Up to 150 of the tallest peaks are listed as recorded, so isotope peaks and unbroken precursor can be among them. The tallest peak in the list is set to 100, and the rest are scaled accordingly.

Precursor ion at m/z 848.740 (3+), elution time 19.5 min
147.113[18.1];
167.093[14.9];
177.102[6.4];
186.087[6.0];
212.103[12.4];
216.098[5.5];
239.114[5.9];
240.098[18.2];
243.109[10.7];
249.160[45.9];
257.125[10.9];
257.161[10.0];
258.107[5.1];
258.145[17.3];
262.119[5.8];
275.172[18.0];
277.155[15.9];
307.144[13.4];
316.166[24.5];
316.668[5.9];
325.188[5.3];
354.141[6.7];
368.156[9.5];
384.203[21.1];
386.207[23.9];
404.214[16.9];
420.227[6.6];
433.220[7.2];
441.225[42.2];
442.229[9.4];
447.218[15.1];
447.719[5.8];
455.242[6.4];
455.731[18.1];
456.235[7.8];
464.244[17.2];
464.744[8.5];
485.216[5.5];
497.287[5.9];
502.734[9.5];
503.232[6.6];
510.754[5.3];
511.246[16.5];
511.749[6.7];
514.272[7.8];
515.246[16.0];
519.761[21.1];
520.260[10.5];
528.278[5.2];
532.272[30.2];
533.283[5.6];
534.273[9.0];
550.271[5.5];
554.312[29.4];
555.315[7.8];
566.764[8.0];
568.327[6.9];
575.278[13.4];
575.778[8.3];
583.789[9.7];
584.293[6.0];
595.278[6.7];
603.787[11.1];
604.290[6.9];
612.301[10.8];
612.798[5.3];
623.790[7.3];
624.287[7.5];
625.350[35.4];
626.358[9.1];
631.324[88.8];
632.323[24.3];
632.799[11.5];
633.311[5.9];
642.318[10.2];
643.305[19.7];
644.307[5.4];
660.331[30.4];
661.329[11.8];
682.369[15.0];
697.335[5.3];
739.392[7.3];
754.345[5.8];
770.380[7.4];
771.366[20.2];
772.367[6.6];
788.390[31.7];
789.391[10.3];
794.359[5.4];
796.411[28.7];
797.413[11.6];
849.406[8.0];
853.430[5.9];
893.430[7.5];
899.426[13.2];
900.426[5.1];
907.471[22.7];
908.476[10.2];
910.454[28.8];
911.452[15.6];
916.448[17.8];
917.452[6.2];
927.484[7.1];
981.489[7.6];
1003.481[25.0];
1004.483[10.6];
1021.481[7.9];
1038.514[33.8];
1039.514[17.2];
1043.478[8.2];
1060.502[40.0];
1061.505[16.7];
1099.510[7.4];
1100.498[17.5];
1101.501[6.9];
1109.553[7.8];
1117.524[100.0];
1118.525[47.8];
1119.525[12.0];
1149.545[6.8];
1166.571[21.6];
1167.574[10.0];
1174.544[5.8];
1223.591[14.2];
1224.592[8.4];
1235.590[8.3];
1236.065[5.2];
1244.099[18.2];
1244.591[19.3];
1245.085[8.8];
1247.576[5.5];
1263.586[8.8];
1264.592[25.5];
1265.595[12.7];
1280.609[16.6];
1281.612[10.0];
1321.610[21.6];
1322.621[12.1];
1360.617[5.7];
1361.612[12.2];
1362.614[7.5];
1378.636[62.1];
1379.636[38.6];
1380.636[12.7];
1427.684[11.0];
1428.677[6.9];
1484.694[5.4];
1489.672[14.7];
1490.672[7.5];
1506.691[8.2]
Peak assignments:
mz,ion
147.113,y1
275.172,y2
404.214,y3
532.272,y4
660.331,y5
788.390,y6
916.448,y7
1003.481,y8
1060.502,y9
1117.524,y10
1264.592,y11
632.799,y11++
1321.610,y12
1378.636,y13
1506.691,y14
441.225,b3
554.312,b4
625.350,b5
682.369,b6
796.411,b7
910.454,b8
455.731,b8++
1038.514,b9
519.761,b9++
1166.571,b10
583.789,b10++
1223.591,b11
612.301,b11++
1280.609,b12
1427.684,b13
1484.694,b14
771.366,b15++
257.161,y2-H2O
258.145,y2-NH3
386.207,y3-H2O
515.246,y4-NH3
642.318,y5-H2O
643.305,y5-NH3
770.380,y6-H2O
899.426,y7-NH3
1043.478,y9-NH3
1099.510,y10-H2O
1100.498,y10-NH3
1247.576,y11-NH3
623.790,y11-H2O++
624.287,y11-NH3++
1360.617,y13-H2O
1361.612,y13-NH3
1489.672,y14-NH3
893.430,b8-NH3
447.218,b8-NH3++
1021.481,b9-NH3
510.754,b9-H2O++
511.246,b9-NH3++
1149.545,b10-NH3
575.278,b10-NH3++
603.787,b11-NH3++
1263.586,b12-NH3
186.087,int. QG
216.098,int. SQ
240.098,int. QE-H2O
243.109,int. NQ
257.125,int. QQ
258.107,int. QE
262.119,int. GGF
442.229,b3 M+1
447.719,b8-NH3++ M+1
456.235,b8++ M+1
511.749,b9-NH3++ M+1
520.260,b9++ M+1
555.315,b4 M+1
575.778,b10-NH3++ M+1
584.293,b10++ M+1
604.290,b11-NH3++ M+1
612.798,b11++ M+1
626.358,b5 M+1
644.307,y5-NH3 M+1
661.329,y5 M+1
789.391,y6 M+1
797.413,b7 M+1
900.426,y7-NH3 M+1
911.452,b8 M+1
917.452,y7 M+1
1004.483,y8 M+1
1039.514,b9 M+1
1061.505,y9 M+1
1101.501,y10-NH3 M+1
1118.525,y10 M+1
1119.525,y10 M+2
1167.574,b10 M+1
1224.592,b11 M+1
1265.595,y11 M+1
1281.612,b12 M+1
1322.621,y12 M+1
1362.614,y13-NH3 M+1
1379.636,y13 M+1
1380.636,y13 M+2
1428.677,b13 M+1
1490.672,y14-NH3 M+1
Sequence: [Carbamidomethyl]-VFHLAGNNQQGGFGGSQQQQEQK, probability 40% / VFH[Carbamidomethyl]LAGNNQQGGFGGSQQQQEQK, probability 30% / none of these, probability 30%
Too few site-determining ions to place the modification firmly.
Observed mass: 2543.198 Da

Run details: The sample originates from Arabidopsis thaliana. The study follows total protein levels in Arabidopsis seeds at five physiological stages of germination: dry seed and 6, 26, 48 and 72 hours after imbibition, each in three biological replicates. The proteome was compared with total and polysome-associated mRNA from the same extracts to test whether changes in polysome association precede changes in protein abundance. The digestion used trypsin. The peptide ions were fragmented by HCD; the mass spectrometer was Q Exactive HF.